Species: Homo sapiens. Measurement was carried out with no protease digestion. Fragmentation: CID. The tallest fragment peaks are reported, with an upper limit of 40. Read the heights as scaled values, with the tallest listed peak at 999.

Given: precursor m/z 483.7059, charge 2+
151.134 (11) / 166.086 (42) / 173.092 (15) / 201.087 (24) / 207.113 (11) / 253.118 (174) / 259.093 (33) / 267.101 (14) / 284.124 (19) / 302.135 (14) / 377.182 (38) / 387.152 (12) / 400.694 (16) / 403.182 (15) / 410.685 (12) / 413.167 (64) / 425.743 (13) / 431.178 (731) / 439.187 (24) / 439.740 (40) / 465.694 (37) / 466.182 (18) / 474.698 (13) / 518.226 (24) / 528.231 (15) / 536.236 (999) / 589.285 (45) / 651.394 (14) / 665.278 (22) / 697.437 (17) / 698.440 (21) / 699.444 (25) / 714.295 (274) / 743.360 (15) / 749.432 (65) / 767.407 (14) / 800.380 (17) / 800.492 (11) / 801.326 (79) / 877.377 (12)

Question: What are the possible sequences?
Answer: ATEEPGESF
ID confidence: almost certain
Runners-up: none in contention

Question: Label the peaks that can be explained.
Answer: [(536.236, "y5"), (431.178, "b4"), (714.295, "b7"), (253.118, "y2"), (801.326, "b8"), (413.167, "b4-H2O"), (166.086, "y1"), (259.093, "int(EE)"), (518.226, "y5-H2O"), (439.187, "y4"), (665.278, "y6"), (284.124, "b3-H2O"), (403.182, "a4"), (528.231, "b5"), (173.092, "b2"), (302.135, "b3"), (474.698, "p-H2O++")]

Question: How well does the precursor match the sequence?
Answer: The calculated value is m/z 483.7062, and the resulting error is -0.6 ppm.